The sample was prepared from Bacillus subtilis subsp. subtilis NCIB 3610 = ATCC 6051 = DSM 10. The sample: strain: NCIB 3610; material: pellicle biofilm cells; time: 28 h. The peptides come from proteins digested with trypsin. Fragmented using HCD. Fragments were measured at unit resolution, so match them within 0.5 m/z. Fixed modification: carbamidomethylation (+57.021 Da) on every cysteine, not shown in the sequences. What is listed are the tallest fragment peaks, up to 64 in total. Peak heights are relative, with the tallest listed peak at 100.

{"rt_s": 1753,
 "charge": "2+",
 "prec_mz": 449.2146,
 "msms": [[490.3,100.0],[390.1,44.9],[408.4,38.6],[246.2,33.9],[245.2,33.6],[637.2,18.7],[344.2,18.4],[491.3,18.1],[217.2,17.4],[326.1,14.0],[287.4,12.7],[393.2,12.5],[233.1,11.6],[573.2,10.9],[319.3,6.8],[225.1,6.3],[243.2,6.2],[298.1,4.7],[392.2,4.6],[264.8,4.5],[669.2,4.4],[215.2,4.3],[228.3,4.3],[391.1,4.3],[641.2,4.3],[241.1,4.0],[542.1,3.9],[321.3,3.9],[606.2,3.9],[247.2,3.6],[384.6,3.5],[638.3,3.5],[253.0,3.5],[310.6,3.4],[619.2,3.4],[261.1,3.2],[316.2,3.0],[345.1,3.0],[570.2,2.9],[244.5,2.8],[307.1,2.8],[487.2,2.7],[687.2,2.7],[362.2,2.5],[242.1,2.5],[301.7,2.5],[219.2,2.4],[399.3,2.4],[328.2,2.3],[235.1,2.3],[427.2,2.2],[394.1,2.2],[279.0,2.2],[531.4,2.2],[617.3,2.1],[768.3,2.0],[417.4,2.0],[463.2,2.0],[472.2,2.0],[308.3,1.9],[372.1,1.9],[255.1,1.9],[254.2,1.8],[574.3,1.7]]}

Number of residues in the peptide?
Number of residues: 7.

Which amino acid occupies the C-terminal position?
It is lysine (K).

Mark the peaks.
246.2 y2, 393.2 y3, 490.3 y4, 637.2 y5, 261.1 b2, 408.4 b3, 243.2 b2-H2O, 390.1 b3-H2O, 487.2 b4-H2O, 233.1 a2, 391.1 b3-H2O 13C, 394.1 y3 13C, 491.3 y4 13C, 638.3 y5 13C

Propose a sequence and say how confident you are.
EMM[Oxidation]PFVK (probable, 95%)

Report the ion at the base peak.
m/z 490.3 is due to y4, that is, the last 4 residues (PFVK), charge 1+.

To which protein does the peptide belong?
Ketol-acid reductoisomerase (NADP(+)) (ilvC, P37253), residues 322 to 328.